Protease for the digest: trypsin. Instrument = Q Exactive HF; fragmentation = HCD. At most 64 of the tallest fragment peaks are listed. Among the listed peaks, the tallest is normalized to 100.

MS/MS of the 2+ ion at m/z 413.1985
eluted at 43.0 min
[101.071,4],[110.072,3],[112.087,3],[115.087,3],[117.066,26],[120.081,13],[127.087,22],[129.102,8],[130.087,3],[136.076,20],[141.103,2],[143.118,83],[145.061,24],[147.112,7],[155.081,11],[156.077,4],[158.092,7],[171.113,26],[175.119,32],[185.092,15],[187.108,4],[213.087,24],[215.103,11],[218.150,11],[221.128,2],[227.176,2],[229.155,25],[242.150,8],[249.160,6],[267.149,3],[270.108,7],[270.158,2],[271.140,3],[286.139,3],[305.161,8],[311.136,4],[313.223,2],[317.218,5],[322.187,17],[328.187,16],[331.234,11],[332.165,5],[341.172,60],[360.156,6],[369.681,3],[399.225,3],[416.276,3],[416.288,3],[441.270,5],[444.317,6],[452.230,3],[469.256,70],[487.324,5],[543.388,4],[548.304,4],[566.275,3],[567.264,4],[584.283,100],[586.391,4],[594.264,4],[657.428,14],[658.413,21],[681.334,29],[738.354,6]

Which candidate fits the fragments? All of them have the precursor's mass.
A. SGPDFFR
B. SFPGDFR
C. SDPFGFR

The answer is A. A count of matched b and y ions gives 9 for A, 5 for B and 4 for C.

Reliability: 0.99
Identified fragments: y1 (175.119), y2 (322.187), y3 (469.256), y4 (584.283), y5 (681.334), y5^2+ (341.172), y6 (738.354), y6^2+ (369.681), b2 (145.061), y1-NH3 (158.092), y2-NH3 (305.161), y3-NH3 (452.230), y4-H2O (566.275), y5-H2O^2+ (332.165), a2 (117.066), internal GP-CO (127.087), internal GP (155.081), internal PD-CO (185.092), internal PD (213.087), internal GPD (270.108), internal PDF (360.156), imm R-NH3 (112.087), imm F (120.081)